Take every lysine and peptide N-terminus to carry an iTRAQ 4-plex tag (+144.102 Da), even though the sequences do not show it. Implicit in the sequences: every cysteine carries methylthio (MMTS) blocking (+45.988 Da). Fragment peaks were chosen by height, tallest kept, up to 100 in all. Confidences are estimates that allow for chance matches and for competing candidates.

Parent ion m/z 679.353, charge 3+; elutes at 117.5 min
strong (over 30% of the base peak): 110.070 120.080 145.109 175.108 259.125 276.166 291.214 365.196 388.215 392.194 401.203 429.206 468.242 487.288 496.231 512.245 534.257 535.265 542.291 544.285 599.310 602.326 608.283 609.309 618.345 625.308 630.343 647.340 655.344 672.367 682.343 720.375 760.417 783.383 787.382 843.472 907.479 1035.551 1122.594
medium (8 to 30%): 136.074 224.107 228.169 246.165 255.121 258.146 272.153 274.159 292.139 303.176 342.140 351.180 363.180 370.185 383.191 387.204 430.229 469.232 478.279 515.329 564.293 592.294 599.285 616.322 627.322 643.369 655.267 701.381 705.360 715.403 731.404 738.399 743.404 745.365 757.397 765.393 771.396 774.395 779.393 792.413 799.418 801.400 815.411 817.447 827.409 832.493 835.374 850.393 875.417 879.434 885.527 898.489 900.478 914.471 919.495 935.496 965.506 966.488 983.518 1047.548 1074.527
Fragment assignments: 276.166 y2 +TR, 534.257 y4 +EE, 647.340 y5 +I, 760.417 y6 +I, 907.479 y7 +F, 1035.551 y8 +Q, 1122.594 y9 +S, 618.345 y10^2+ +L, 292.139 b1 +M[Oxidation], 429.206 b2 +H, 542.291 b3 +I, 599.310 b4 +G, 801.400 b6 +TT, 401.203 b6^2+, 914.471 b7 +L, 387.204 y3-18, 743.404 y6-17, 682.343 b5-18, 783.383 b6-18, 392.194 b6-18^2+, 983.518 b8-18, 430.229 internal-TLSQ, 110.070 imm(H), 120.080 imm(F), 145.109 tag ion
Top hit: M[Oxidation]HIGTTLSQFIIEETR (0.99)
Backbone bonds with an ion: 12 of 15
Protein: Fructose-1,6-bisphosphatase class 1 (fbp, B5ELA6)
Residues: 1-16
Organism: Acidithiobacillus ferrooxidans
Residues whose order the peaks leave open: T15-R16

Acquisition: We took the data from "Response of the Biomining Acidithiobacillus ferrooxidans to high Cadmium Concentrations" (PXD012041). Derived from Acidithiobacillus ferrooxidans ATCC 53993. Sample conditions: strain: ATCC 53993; material: cells; itraq mix: control (114), adapted to 100 mM CdSO4 (115), 60 min shock in 75 mM CdSO4 (116). Proteins were cut into peptides with trypsin. Data acquired on TripleTOF 5600.